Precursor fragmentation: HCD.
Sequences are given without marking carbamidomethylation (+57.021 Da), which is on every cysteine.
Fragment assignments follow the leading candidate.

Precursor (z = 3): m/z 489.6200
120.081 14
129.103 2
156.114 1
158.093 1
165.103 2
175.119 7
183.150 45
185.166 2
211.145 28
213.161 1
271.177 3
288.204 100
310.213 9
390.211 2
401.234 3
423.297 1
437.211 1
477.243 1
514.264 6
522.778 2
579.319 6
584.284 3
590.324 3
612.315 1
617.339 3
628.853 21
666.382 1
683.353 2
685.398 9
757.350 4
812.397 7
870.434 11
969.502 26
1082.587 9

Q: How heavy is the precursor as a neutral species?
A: 1465.838 Da [(m/z − 1.00728) × 3].

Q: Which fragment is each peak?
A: 175.119 = y1 +R, 288.204 = y2 +L, 401.234 = y6²⁺, 522.778 = y8²⁺ +NE, 579.319 = y9²⁺ +L, 628.853 = y10²⁺ +V, 685.398 = y11²⁺ +L, 211.145 = b2 +PL, 310.213 = b3 +V, 423.297 = b4 +L, 666.382 = b6 +NE, 590.324 = b10²⁺, 158.093 = y1-NH3, 271.177 = y2-NH3, 514.264 = y4-H2O, 183.150 = a2, 185.166 = int(LV-CO), 213.161 = int(LV)

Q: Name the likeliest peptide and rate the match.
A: PLVLNEIREDLR
ID confidence: probable, 90%

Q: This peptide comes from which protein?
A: 17S U2 SnRNP complex component HTATSF1 (HTATSF1, O43719), residues 281 to 292.

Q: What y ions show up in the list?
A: y1, y2, y6, y8, y9, y10 and y11.

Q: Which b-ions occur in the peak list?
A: b2, b3, b4, b6 and b10.

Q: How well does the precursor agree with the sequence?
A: Error +8.8 ppm vs. calculated m/z 489.6157.